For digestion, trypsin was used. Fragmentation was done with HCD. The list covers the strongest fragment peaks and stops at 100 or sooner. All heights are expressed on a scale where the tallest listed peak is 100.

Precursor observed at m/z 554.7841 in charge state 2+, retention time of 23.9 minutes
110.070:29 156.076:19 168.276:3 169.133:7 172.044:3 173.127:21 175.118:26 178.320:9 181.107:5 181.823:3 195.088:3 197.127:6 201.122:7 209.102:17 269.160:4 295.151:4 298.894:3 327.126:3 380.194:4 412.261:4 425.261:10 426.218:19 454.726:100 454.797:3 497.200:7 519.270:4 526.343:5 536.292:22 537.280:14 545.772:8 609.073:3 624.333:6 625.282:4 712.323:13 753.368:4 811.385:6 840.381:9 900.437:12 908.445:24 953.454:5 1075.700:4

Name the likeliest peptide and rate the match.
SLPVSKPDEH
Certainty: 0.99

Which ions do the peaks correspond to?
110.07: immonium H, 156.08: y1, 169.13: int. PV-CO, 173.13: a2, 197.13: int. PV, 201.12: b2, 454.73: y8++, 497.20: y4, 545.77: parent-H2O++, 624.33: int. PVSKPD, 625.28: y5, 712.32: y6, 811.39: y7, 908.45: y8

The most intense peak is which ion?
That's y8++ at m/z 454.726, in other words the last 8 residues (PVSKPDEH), charge 2+.

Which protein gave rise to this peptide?
NAD(+) diphosphatase (Rt10032_c01g0092, A0A511K7U2, Rhodotorula toruloides), residues 141 to 150 (shared; other genes: 2).

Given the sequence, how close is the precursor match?
Against the calculated m/z of 554.7853, the error is -2.2 ppm.

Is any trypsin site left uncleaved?
It has none.